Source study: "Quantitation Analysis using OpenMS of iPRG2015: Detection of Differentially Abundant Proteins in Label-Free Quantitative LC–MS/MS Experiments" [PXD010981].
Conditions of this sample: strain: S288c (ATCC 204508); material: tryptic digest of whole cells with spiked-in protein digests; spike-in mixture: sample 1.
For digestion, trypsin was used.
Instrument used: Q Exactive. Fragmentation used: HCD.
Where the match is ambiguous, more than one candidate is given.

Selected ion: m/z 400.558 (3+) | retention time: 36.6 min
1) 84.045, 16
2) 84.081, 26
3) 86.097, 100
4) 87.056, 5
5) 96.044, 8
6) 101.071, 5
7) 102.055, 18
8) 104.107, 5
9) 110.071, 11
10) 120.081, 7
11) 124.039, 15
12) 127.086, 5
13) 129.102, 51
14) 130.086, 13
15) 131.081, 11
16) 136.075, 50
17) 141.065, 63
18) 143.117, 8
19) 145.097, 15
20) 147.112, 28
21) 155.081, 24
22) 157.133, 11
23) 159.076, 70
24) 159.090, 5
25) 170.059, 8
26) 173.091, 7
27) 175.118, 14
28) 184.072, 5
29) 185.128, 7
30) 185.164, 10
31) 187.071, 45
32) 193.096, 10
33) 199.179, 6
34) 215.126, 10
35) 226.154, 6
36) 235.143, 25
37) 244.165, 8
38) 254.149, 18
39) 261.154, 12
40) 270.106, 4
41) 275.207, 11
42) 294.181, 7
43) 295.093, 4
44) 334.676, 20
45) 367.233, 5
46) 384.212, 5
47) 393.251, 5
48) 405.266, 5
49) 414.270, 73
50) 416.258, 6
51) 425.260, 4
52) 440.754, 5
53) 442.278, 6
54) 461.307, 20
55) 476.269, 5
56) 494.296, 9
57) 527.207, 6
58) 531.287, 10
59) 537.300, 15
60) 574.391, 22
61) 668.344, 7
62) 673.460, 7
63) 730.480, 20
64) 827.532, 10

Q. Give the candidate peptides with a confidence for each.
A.
1. GEADPGVISVKK: 0.99

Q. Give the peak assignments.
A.
147.11  y1
275.21  y2
461.31  y4
574.39  y5
673.46  y6
730.48  y7
827.53  y8
414.27  y8(2+)
187.07  b2
527.21  b6
129.10  y1-H2O
130.09  y1-NH3
405.27  y8-H2O(2+)
159.08  a2
127.09  internal-PG-CO
155.08  internal-PG
254.15  internal-PGV
270.11  internal-DPG
367.23  internal-PGVI
84.05  imm. E-H2O
84.08  imm. K-NH3
86.10  imm. L/I
102.06  imm. E

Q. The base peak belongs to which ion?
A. The identity of the m/z 86.097 peak is imm. L/I: the immonium ion of leucine or isoleucine.

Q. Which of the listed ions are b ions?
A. b2 and b6.